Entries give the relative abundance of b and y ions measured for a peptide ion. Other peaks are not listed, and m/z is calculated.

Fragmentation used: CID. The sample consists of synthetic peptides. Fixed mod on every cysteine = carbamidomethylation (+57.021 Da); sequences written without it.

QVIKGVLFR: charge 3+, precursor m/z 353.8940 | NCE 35
175.119 11 y1
218.139 29 y3++
228.134 6 b2
235.160 1 b4++
267.674 4 y4++
296.184 65 y5++
313.205 6 b6++
322.187 47 y2
360.232 22 y6++
369.747 4 b7++
416.774 52 y7++
435.271 100 y3
466.308 8 y8++
469.313 2 b4
526.335 1 b5
534.340 2 y4
591.361 8 y5
625.403 1 b6
719.456 1 y6
832.540 1 y7

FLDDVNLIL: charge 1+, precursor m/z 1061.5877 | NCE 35
358.270 1 y3
376.187 1 b3
472.313 1 y4
491.214 2 b4
571.381 1 y5
590.282 6 b5
686.408 1 y6
704.325 8 b6
801.435 3 y7
817.409 52 b7
914.519 2 y8
930.493 100 b8

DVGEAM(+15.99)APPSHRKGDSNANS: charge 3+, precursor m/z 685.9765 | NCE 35
215.103 12 b2
220.093 3 y2
272.124 6 b3
291.130 1 y3
396.678 1 y8++
401.167 17 b4
405.173 4 y4
472.204 11 b5
474.728 9 y9++
492.205 6 y5
543.258 3 y10++
554.740 6 b11++
586.774 8 y11++
607.232 16 y6
619.239 39 b6
635.300 24 y12++
664.253 100 y7
690.276 2 b7
696.838 6 b13++
719.345 26 y14++
782.862 19 b15++
787.329 10 b8
792.348 10 y8
792.863 80 y15++
826.378 16 b16++
884.382 28 b9
892.903 42 y17++
918.918 40 b18++
948.449 5 y9
971.414 9 b10
975.940 47 b19++
1085.508 2 y10
1108.473 2 b11
1172.540 1 y11
1366.646 1 y13

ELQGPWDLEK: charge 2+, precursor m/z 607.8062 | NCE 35
243.134 2 b2
276.155 5 y2
371.193 5 b3
389.239 7 y3
394.203 2 y6++
422.714 1 y7++
428.214 2 b4
486.743 49 y8++
504.266 24 y4
525.267 1 b5
543.285 2 y9++
690.346 2 y5
711.346 1 b6
787.398 32 y6
826.373 5 b7
844.420 100 y7
939.457 1 b8
972.479 8 y8
1068.500 3 b9
1085.563 1 y9

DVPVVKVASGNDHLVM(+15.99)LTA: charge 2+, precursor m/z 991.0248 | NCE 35
304.187 1 y3
312.155 2 b3
411.224 12 b4
448.266 1 b9++
451.222 8 y4
510.292 18 b5
515.255 1 y9++
533.798 1 b11++
550.291 4 y5
587.282 1 y11++
591.312 1 b12++
638.387 5 b6
659.841 9 b13++
663.375 2 y6
672.335 4 y13++
716.383 10 b14++
736.382 9 y14++
737.456 30 b7
765.917 20 b15++
785.917 12 y15++
800.433 21 y7
808.493 31 b8
835.451 17 y16++
839.435 100 b16++
883.977 72 y17++
895.977 54 b17++
915.460 14 y8
933.511 40 y18++
946.501 57 b18++
952.546 7 b10
1029.503 6 y9
1066.589 9 b11
1086.525 26 y10
1173.557 48 y11
1181.616 19 b12
1244.594 44 y12
1318.675 15 b13
1343.662 33 y13
1431.759 19 b14
1471.757 19 y14
1530.828 32 b15
1570.826 6 y15
1669.894 1 y16
1677.863 2 b16
1766.947 1 y17
1790.947 1 b17

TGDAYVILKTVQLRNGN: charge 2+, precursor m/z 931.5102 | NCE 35
274.103 2 b3
304.125 1 y3
345.140 4 b4
460.226 10 y4
508.204 3 b5
515.294 6 y9++
571.836 12 y10++
573.310 14 y5
581.329 3 b11++
607.272 15 b6
628.378 4 y11++
645.359 4 b12++
677.912 9 y12++
701.369 21 y6
720.356 25 b7
759.444 9 y13++
779.951 26 b14++
794.962 57 y14++
800.437 45 y7
833.440 29 b8
836.973 45 b15++
852.476 18 y15++
865.483 59 b16++
880.986 16 y16++
901.485 100 y8
961.535 7 b9
1029.580 59 y9
1062.583 22 b10
1142.664 48 y10
1161.651 4 b11
1255.748 41 y11
1289.710 11 b12
1354.817 11 y12
1402.794 6 b13
1558.895 1 b14
1588.917 2 y14

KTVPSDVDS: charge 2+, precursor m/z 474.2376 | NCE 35
221.077 20 y2
230.150 3 b2
320.145 2 y3
329.218 81 b3
364.203 3 b7++
421.716 19 b8++
426.271 3 b4
435.172 1 y4
513.303 2 b5
522.204 4 y5
619.257 100 y6
628.330 7 b6
718.325 3 y7
727.398 40 b7
819.373 1 y8
842.425 36 b8

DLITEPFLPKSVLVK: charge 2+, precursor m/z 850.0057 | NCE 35
229.118 1 b2
246.181 1 y2
342.202 3 b3
359.265 1 y3
385.760 1 y7++
442.302 1 y8++
443.250 4 b4
458.334 1 y4
515.837 1 y9++
545.366 2 y5
564.363 21 y10++
572.293 4 b5
577.826 1 b10++
621.342 1 b11++
628.884 3 y11++
669.345 1 b6
670.877 1 b12++
673.461 1 y6
679.408 21 y12++
727.419 2 b13++
735.950 14 y13++
770.513 25 y7
776.953 1 b14++
792.492 6 y14++
816.414 2 b7
883.598 6 y8
929.498 4 b8
1026.551 1 b9
1030.666 4 y9
1127.719 100 y10
1154.646 1 b10
1241.678 1 b11
1256.761 8 y11
1340.746 2 b12
1357.809 12 y12
1453.830 3 b13
1470.893 1 y13
1552.899 2 b14
1583.977 1 y14

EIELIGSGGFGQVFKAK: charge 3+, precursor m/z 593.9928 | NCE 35
218.150 4 y2
243.134 5 b2
247.160 1 y4++
296.694 1 y5++
346.245 5 y3
372.177 1 b3
389.235 2 y7++
462.769 5 y8++
485.261 3 b4
491.279 7 y9++
493.313 9 y4
519.790 30 y10++
563.306 19 y11++
648.359 100 y13++
655.366 3 b6
704.901 18 y14++
720.440 2 y6
742.398 1 b7
769.422 33 y15++
777.462 20 y7
781.914 1 b15++
799.420 1 b8
817.433 1 b16++
825.964 1 y16++
856.441 1 b9
924.530 3 y8
981.552 1 y9
1003.509 1 b10
1038.573 2 y10
1060.531 1 b11
1188.589 1 b12

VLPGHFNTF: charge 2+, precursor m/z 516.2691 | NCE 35
166.086 5 y1
213.160 22 b2
267.134 3 y2
310.213 1 b3
333.156 1 y5++
361.666 1 y6++
367.234 1 b4
381.177 1 y3
383.206 1 b7++
410.193 100 y7++
433.730 17 b8++
466.735 2 y8++
504.293 1 b5
528.245 1 y4
651.361 1 b6
665.304 1 y5
722.326 1 y6
765.404 2 b7
819.378 81 y7
866.452 5 b8
932.462 1 y8

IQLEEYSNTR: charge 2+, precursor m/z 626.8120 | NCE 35
175.119 1 y1
242.150 28 b2
276.167 3 y2
355.234 11 b3
385.177 1 y6++
390.210 5 y3
449.699 1 y7++
477.242 17 y4
484.277 7 b4
506.241 2 y8++
570.270 6 y9++
613.319 8 b5
640.305 21 y5
769.348 22 y6
776.383 7 b6
863.415 2 b7
898.390 36 y7
977.457 2 b8
1011.474 100 y8
1078.505 2 b9
1139.533 1 y9

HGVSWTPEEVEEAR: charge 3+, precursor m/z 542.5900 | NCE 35
175.119 2 y1
188.103 1 y3++
191.098 1 b4++
195.088 1 b2
246.156 7 y2
252.624 1 y4++
284.137 2 b5++
294.156 1 b3
302.158 6 y5++
334.661 12 b6++
366.680 4 y6++
375.199 14 y3
381.188 2 b4
383.188 2 b7++
431.201 1 y7++
447.709 10 b8++
479.727 4 y8++
504.241 43 y4
512.230 20 b9++
561.764 42 b10++
567.267 11 b5
603.310 21 y5
623.291 1 y10++
626.286 14 b11++
666.807 1 y11++
668.315 100 b6
690.807 15 b12++
716.341 1 y12++
726.326 13 b13++
732.352 15 y6
744.852 1 y13++
765.368 1 b7
861.395 4 y7
894.410 5 b8
958.448 22 y8
1023.453 8 b9
1059.495 1 y9
1122.521 1 b10
1251.564 1 b11